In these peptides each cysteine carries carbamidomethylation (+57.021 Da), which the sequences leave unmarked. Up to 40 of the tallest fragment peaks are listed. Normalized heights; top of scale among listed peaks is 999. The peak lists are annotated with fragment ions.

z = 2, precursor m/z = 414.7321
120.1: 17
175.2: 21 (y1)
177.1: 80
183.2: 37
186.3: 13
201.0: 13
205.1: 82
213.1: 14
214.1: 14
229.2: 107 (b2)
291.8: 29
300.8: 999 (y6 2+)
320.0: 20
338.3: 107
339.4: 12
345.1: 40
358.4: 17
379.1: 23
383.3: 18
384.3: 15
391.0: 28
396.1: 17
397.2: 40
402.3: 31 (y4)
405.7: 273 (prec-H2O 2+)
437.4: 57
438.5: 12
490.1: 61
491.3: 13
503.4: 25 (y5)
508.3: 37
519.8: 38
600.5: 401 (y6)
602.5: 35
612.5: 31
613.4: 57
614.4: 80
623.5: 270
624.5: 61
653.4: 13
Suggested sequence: LDPTGIGR
Posterior probability: 0.99
Theoretical neutral mass: 827.4501 Da
Explained intensity: 57%
Precursor neutral mass: 827.450 Da

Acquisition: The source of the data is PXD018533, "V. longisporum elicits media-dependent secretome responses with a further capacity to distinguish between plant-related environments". The sample analysed here came from Verticillium longisporum. The sample: strain: Vl43; material: culture supernatant (exoproteome); medium: simulated xylem medium; time: 4 days in test medium after 4 days pre-culture. Digestion enzyme: trypsin. Measured on LTQ Orbitrap Velos (CID). Fragment masses are of low resolution, good to about 0.5 m/z.